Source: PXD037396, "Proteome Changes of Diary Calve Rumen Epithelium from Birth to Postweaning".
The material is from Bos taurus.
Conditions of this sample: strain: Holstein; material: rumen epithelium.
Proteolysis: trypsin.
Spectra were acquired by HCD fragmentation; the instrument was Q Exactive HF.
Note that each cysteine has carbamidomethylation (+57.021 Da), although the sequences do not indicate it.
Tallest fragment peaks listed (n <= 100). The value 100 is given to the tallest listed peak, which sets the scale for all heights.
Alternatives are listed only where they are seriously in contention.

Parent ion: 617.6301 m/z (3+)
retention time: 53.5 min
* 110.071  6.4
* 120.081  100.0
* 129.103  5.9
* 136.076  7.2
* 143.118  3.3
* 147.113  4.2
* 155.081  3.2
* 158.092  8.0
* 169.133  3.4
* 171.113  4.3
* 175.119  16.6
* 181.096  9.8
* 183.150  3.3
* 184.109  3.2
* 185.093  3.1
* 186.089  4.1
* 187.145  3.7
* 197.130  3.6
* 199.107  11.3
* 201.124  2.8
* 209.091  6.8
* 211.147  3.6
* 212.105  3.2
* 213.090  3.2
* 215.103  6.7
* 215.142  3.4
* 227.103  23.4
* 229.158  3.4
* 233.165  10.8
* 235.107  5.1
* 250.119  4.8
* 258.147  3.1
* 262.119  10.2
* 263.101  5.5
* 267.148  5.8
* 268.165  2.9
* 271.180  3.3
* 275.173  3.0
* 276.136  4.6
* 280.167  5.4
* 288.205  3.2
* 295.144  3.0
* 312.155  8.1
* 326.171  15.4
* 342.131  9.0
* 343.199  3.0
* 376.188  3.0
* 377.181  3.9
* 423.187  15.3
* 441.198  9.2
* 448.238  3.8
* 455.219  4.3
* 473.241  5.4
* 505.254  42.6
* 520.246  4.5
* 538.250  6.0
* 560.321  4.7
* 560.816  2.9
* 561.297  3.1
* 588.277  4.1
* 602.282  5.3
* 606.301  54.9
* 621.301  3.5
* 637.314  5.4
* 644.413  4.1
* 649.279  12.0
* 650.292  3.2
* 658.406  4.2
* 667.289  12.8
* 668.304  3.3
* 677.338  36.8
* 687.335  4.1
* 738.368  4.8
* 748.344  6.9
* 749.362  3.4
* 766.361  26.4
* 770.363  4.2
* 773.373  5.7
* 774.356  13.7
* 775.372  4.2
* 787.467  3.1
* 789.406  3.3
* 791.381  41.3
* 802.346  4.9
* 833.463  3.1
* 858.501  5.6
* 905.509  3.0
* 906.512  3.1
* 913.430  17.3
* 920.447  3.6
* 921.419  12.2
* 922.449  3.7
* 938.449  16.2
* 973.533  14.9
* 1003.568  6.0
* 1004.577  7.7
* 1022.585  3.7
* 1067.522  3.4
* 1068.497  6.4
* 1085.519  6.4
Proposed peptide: EPVDPEVFFNATGCLR
Confidence: very strong
Modifications: only the fixed ones; Chemical formula: C82H123N21O26S; Monoisotopic mass: 1849.8669 Da; Precursor error: +0.9 ppm; Bonds covered: 14 of 15; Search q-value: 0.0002; Protein match: Plakophilin-1 (PKP1, Q28161); Protein positions: 397-412; Neutral mass: 1849.868 Da
Ion assignments: 120.081 [imm(F)], 606.301 [y5], 505.254 [y4], 791.381 [y7], 677.338 [y6], 766.361 [b7], 227.103 [b2], 913.430 [b8], 175.119 [y1], 938.449 [y8], 326.171 [b3], 423.187 [b4-18], 774.356 [y7-17], 667.289 [b6], 921.419 [y8-17], 649.279 [b6-18], 199.107 [a2], 262.119 [int(FN)], 441.198 [b4], 342.131 [int(DPE)], 312.155 [int(PVD)], 158.092 [y1-17], 748.344 [b7-18], 209.091 [b2-18], 215.103 [int(VD)], 1068.497 [y9-17], 1085.519 [y9], 538.250 [b5], 773.373 [y7-18], 637.314 [int(PVDPEV)], 473.241 [int(PEVF)], 738.368 [a7], 186.089 [int(NA)], 448.238 [y3], 920.447 [y8-18], 197.130 [int(PV)], 169.133 [int(PV-28)], 271.180 [y2-17], 288.205 [y2], 295.144 [y5-17^2], 376.188 [int(EVF)]